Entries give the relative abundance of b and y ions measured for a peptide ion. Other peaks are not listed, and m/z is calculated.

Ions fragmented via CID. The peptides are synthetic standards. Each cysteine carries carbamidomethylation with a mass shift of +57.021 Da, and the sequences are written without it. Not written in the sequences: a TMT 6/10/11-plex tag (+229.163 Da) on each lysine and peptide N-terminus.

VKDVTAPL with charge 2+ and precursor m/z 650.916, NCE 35
229.155 → 11 y2
300.192 → 2 y3
329.239 → 3 b1
401.239 → 56 y4
450.800 → 10 b4++
500.308 → 3 y5
501.323 → 37 b5++
536.842 → 100 b6++
585.368 → 14 b7++
615.335 → 1 y6
686.497 → 1 b2
801.523 → 4 b3
900.592 → 3 b4
972.593 → 3 y7
1001.640 → 7 b5
1072.677 → 24 b6

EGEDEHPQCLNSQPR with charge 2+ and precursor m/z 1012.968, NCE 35
359.213 → 7 b1
416.234 → 2 b2
487.262 → 3 y4
545.277 → 11 b3
550.269 → 1 y9++
576.262 → 1 b8++
601.305 → 7 y5
656.277 → 1 b9++
660.304 → 84 b4
714.389 → 6 y6
740.833 → 1 y12++
769.841 → 3 b11++
789.346 → 37 b5
805.355 → 1 y13++
813.357 → 2 b12++
833.866 → 8 y14++
874.420 → 9 y7
877.386 → 5 b13++
925.912 → 5 b14++
926.405 → 65 b6
1002.479 → 1 y8
1099.531 → 100 y9
1151.517 → 5 b8
1236.590 → 37 y10
1311.547 → 1 b9
1365.633 → 47 y11
1424.631 → 4 b10
1480.660 → 8 y12
1538.674 → 3 b11
1666.724 → 6 y14
1753.765 → 4 b13
1850.818 → 2 b14

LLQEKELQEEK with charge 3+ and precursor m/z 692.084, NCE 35
343.254 → 43 b1
376.276 → 38 y1
456.338 → 20 b2
505.318 → 32 y2
535.852 → 20 b5++
584.397 → 20 b3
600.374 → 88 b6++
634.361 → 43 y3
656.916 → 85 b7++
681.406 → 43 y7++
713.440 → 25 b4
720.945 → 75 b8++
745.927 → 32 y8++
762.419 → 30 y4
785.466 → 52 b9++
809.956 → 38 y9++
849.988 → 52 b10++
866.498 → 100 y10++
875.504 → 38 y5
1004.546 → 12 y6
1199.740 → 5 b6
1312.824 → 2 b7

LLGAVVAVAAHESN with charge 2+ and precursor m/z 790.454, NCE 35
343.254 → 5 b1
456.338 → 5 b2
486.194 → 12 y4
513.360 → 4 b3
534.278 → 2 y11++
557.231 → 9 y5
584.397 → 7 b4
616.390 → 32 b11++
619.330 → 2 y13++
628.269 → 14 y6
680.911 → 100 b12++
683.465 → 18 b5
724.427 → 93 b13++
727.337 → 7 y7
798.374 → 2 y8
853.571 → 23 b7
897.442 → 4 y9
952.639 → 30 b8
996.511 → 2 y10
1023.676 → 27 b9
1067.548 → 4 y11
1094.714 → 32 b10
1124.569 → 4 y12
1237.654 → 4 y13

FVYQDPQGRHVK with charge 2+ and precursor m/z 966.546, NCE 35
376.276 → 6 y1
377.239 → 5 b1
475.344 → 2 y2
476.307 → 5 b2
525.822 → 9 y7++
612.403 → 6 y3
639.370 → 7 b3
647.365 → 2 y9++
660.849 → 2 b9++
728.897 → 2 y10++
729.378 → 3 b10++
767.429 → 5 b4
768.504 → 2 y4
778.431 → 2 y11++
825.526 → 2 y5
882.456 → 100 b5
1050.637 → 90 y7
1107.567 → 1 b7
1164.589 → 1 b8
1165.664 → 3 y8
1293.723 → 3 y9
1320.690 → 2 b9
1456.786 → 2 y10
1457.749 → 4 b10
1555.854 → 3 y11
1556.817 → 6 b11

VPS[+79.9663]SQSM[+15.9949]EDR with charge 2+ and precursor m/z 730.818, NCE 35
290.146 → 11 y2
329.239 → 100 b1
419.188 → 4 y3
426.291 → 3 b2
518.176 → 5 y8++
566.224 → 8 y4
593.290 → 5 b3
653.256 → 14 y5
680.322 → 4 b4
781.315 → 4 y6
808.380 → 6 b5
868.346 → 39 y7
895.412 → 1 b6
1035.345 → 34 y8
1042.448 → 2 b7
1132.398 → 60 y9
1171.490 → 6 b8
1286.517 → 12 b9

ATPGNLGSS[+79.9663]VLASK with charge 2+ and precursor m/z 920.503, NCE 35
301.207 → 30 b1
376.276 → 72 y1
402.255 → 100 b2
463.308 → 54 y2
499.308 → 11 b3
500.768 → 5 y7++
529.278 → 4 y8++
534.345 → 61 y3
556.329 → 8 b4
585.820 → 5 y9++
642.842 → 6 y10++
647.429 → 74 y4
670.372 → 52 b5
671.352 → 25 y11++
719.879 → 17 y12++
746.497 → 82 y5
770.403 → 25 y13++
783.456 → 64 b6
840.478 → 69 b7
913.496 → 3 y6
927.510 → 12 b8
1000.528 → 13 y7
1057.549 → 34 y8
1094.508 → 6 b9
1170.633 → 22 y9
1193.577 → 7 b10
1284.676 → 10 y10
1306.661 → 23 b11
1341.698 → 56 y11
1377.698 → 22 b12
1438.750 → 72 y12
1464.730 → 12 b13
1539.798 → 5 y13